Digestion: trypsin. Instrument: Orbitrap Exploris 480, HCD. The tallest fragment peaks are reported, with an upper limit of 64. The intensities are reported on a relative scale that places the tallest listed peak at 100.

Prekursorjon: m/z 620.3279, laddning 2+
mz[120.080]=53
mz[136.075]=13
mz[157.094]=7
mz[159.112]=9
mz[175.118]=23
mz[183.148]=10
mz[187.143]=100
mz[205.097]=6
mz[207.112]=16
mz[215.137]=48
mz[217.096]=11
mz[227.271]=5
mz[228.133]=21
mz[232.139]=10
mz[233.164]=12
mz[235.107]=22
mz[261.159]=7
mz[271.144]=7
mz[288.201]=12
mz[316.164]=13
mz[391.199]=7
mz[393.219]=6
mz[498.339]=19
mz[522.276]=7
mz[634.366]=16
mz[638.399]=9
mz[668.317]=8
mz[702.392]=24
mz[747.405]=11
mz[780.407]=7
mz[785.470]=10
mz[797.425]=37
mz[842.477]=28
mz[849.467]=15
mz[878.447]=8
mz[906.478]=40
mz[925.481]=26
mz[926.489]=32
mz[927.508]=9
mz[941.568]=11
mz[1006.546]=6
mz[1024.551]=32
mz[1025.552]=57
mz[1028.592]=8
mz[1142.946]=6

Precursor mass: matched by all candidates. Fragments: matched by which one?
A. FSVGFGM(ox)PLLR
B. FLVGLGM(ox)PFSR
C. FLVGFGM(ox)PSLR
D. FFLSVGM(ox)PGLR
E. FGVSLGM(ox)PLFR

The answer is FSVGFGM(ox)PLLR, option A.

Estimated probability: 90%
Ions assigned: 120.080 -> immonium F; 906.478 -> y8; 702.392 -> y6; 175.118 -> y1; 235.107 -> b2; 498.339 -> y4; 207.112 -> a2; 849.467 -> y7; 316.164 -> b3-H2O; 288.201 -> y2; 217.096 -> b2-H2O; 638.399 -> y6-CH4SO; 391.199 -> b4